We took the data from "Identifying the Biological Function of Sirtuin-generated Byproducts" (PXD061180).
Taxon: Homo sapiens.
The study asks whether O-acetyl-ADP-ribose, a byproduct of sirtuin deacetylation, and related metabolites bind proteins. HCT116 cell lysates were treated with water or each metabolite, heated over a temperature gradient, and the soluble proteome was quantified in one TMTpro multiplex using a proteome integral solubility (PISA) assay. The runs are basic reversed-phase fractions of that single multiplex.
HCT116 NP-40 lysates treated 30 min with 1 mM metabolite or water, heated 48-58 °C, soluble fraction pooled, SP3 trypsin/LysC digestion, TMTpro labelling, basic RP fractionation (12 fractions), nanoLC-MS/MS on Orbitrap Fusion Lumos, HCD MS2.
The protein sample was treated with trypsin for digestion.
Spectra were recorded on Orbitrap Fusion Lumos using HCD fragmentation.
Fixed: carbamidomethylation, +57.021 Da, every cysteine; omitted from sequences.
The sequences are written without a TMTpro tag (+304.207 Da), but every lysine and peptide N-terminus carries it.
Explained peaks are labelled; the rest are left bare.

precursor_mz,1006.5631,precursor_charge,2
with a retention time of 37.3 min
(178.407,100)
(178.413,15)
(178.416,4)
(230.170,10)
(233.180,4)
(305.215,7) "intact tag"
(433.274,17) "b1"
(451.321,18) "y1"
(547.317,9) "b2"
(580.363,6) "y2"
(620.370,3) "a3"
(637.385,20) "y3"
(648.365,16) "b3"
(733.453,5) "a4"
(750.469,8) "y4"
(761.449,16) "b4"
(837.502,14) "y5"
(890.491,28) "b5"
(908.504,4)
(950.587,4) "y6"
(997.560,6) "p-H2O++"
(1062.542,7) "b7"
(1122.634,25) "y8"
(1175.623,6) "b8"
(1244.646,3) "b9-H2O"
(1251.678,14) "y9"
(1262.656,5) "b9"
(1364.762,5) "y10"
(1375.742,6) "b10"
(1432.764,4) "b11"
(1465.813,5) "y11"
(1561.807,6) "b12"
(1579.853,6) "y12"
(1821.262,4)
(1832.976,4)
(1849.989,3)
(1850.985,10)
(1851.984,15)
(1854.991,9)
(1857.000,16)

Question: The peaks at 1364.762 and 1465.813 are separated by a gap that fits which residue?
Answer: The residue mass of threonine (T) is 101.048, which matches the gap of 101.051.

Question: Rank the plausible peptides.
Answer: QNTIEN(deam)GLSLGEK (very likely)

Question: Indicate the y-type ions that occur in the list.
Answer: y1, y2, y3, y4, y5, y6, y8, y9, y10, y11 and y12.

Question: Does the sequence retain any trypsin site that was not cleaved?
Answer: No site was missed.

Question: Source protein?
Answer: Zinc finger FYVE domain-containing protein 16 (ZFYVE16, Q7Z3T8), residues 602 to 614.

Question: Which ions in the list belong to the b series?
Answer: b1, b2, b3, b4, b5, b7, b8, b9, b10, b11 and b12.